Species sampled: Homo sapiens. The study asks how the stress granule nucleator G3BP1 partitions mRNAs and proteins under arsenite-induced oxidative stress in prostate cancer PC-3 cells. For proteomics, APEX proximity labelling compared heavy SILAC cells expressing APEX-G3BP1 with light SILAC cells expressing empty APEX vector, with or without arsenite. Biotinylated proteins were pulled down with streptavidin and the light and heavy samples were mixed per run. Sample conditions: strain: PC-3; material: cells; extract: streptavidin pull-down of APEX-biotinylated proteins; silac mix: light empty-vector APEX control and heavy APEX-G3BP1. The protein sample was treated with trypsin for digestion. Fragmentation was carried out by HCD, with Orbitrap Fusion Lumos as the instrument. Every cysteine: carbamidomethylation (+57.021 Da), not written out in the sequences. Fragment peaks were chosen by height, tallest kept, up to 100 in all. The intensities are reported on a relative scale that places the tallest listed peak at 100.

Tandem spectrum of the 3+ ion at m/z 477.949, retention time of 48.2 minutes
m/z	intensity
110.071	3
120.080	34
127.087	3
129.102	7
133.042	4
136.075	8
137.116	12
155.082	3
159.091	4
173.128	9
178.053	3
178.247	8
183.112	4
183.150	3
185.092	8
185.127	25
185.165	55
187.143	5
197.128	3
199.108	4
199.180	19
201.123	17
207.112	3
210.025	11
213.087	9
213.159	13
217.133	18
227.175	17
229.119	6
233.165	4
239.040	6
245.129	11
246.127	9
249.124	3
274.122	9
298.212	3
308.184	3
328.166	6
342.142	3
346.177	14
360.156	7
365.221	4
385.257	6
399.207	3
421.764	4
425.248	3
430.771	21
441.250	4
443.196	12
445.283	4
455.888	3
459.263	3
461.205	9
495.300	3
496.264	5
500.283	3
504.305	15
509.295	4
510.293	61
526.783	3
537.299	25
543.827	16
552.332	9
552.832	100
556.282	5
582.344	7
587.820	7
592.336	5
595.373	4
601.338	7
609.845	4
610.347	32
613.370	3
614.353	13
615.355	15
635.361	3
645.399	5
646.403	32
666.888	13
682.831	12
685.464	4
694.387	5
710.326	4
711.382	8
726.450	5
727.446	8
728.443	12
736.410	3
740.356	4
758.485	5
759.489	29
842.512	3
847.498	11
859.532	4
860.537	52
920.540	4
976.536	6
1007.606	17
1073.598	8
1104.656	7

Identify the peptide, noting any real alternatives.
VLDPFTIK[+8.0142]PLDR[+10.0083], probability 99%

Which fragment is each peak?
120.080 Imm-F
185.092 internal-DP-28
185.127 y1
185.165 a2
201.123 internal-LD-28
213.087 internal-DP
213.159 b2
217.133 internal-PF-28
229.119 internal-LD
245.129 internal-PF
249.124 internal-FT
328.166 internal-PFT-18
346.177 internal-PFT
360.156 internal-DPF
421.764 y7-18(2+)
430.771 y7(2+)
459.263 internal-PFTI
461.205 internal-DPFT
495.300 y8-18(2+)
504.305 y8(2+)
510.293 y4
543.827 y9-18(2+)
552.832 y9(2+)
595.373 internal-PFTIK[+8.0142]
601.338 y10-18(2+)
610.347 y10(2+)
615.355 b11-18(2+)
646.403 y5
666.888 y11(2+)
759.489 y6
860.537 y7
1007.606 y8
1104.656 y9

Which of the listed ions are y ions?
y1, y4, y5, y6, y7, y8, y9, y10 and y11.

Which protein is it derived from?
Transketolase (TKT, P29401), residues 531 to 542.